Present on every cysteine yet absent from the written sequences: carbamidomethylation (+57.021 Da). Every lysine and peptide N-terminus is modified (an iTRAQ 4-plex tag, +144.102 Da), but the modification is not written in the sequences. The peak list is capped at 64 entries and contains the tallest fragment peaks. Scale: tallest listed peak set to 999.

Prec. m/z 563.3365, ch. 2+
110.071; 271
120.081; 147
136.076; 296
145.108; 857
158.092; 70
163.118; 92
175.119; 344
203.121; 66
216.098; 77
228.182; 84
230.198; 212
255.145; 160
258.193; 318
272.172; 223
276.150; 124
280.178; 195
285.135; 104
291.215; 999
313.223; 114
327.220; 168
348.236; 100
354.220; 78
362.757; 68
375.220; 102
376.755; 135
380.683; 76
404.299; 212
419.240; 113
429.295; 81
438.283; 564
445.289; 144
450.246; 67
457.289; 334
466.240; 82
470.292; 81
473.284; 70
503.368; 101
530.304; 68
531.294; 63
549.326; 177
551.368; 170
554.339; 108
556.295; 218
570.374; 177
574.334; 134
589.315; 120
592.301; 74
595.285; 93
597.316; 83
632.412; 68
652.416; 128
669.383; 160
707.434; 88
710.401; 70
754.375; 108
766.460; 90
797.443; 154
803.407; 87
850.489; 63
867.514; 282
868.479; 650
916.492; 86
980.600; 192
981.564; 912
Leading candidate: LAQIHFPR, 99%
PTMs: only the fixed ones
Precursor mass error: +0.7 ppm
Explained intensity: 40%
Stretches of unproven order: none
Explained peaks: {"cleaved tag": 145.108, "y7": 868.479, "y1": 175.119, "b3": 457.289, "b1": 258.193, "imm H": 110.071, "y2": 272.172, "y4": 556.295, "a1": 230.198, "b4": 570.374, "y2-NH3": 255.145, "y5": 669.383, "y6": 797.443, "imm F": 120.081, "y3": 419.240, "b5": 707.434, "a3": 429.295, "b5 2+": 354.220, "y1-NH3": 158.092, "internal-AQIH": 450.246}

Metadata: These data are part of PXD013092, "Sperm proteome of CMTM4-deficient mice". Material from Mus musculus was analysed. Conditions of this sample: material: sperm; itraq mix: Cmtm4 knockout and wild type. Digestion was done with trypsin. Data were collected on Q Exactive.